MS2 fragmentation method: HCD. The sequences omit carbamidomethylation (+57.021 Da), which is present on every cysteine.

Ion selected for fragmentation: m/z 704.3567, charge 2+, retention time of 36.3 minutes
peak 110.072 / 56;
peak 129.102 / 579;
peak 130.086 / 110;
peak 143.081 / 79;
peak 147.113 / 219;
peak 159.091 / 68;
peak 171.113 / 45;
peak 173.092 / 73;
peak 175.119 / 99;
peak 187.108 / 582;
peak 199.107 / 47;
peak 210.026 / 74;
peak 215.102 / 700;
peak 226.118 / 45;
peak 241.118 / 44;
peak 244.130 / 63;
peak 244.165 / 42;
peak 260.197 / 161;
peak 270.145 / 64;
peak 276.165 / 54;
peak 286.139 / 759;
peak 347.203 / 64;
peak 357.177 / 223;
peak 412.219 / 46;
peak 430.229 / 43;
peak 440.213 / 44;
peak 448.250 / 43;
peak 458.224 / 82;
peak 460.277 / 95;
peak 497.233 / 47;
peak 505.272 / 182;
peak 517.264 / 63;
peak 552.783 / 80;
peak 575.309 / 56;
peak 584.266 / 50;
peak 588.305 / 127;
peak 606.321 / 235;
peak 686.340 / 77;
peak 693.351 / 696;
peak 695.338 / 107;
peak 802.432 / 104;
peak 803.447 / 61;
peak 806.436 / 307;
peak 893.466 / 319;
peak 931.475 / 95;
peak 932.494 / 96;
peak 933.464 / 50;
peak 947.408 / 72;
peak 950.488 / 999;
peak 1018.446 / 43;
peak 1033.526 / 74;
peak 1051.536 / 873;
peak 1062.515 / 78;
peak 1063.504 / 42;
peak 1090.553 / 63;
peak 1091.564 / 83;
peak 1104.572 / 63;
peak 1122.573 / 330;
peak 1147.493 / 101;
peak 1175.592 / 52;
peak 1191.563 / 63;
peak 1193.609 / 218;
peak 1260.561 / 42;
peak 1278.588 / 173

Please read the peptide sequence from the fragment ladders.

Precursor neutral mass is 1406.699 Da (m/z 704.3567, charge state 2+).

The y series goes from the C-terminus, and its starting value is water plus a proton (19.018):
y1 175.119: +156.101 = R
y2 276.165: +101.046 = T
y3 347.203: +71.038 = A
y4 448.250: +101.047 = T
y5 505.272: +57.022 = G
y6 606.321: +101.049 = T
y7 693.351: +87.030 = S
y8 806.436: +113.085 = L/I
y9 893.466: +87.030 = S
y10 950.488: +57.022 = G
y11 1051.536: +101.048 = T
y12 1122.573: +71.037 = A
y13 1193.609: +71.036 = A
Gap from the last y ion to MH+: 214.10 = a gap, perhaps D + V

b ladder (N-terminus first), start = proton (1.007):
b2 215.102: +214.095 = a gap, perhaps D + V
b3 286.139: +71.037 = A
b4 357.177: +71.038 = A
b5 458.224: +101.047 = T

Combined: (214.095 Da)AATGSLSTGTATR. These steps give only the mass of each gap. Leu and Ile weigh the same, so both are written L.

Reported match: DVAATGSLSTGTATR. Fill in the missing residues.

Gap 214.095 -> DV (214.095)
Calculated mass 1406.700 Da; observed 1406.699 Da.

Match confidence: 99%
Ions assigned: 143.081: internal AA, 171.113: internal VA, 173.092: internal AT, 175.119: y1, 187.108: a2, 215.102: b2, 226.118: internal AAT-H2O, 244.130: internal AAT, 276.165: y2, 286.139: b3, 347.203: y3, 357.177: b4, 430.229: a5, 440.213: b5-H2O, 448.250: y4, 458.224: b5, 497.233: b6-H2O, 505.272: y5, 517.264: y11-H2O++, 552.783: y12-H2O++, 584.266: b7-H2O, 588.305: y6-H2O, 606.321: y6, 693.351: y7, 806.436: y8, 893.466: y9, 933.464: y10-NH3, 950.488: y10, 1033.526: y11-H2O, 1051.536: y11, 1104.572: y12-H2O, 1122.573: y12, 1175.592: y13-H2O, 1193.609: y13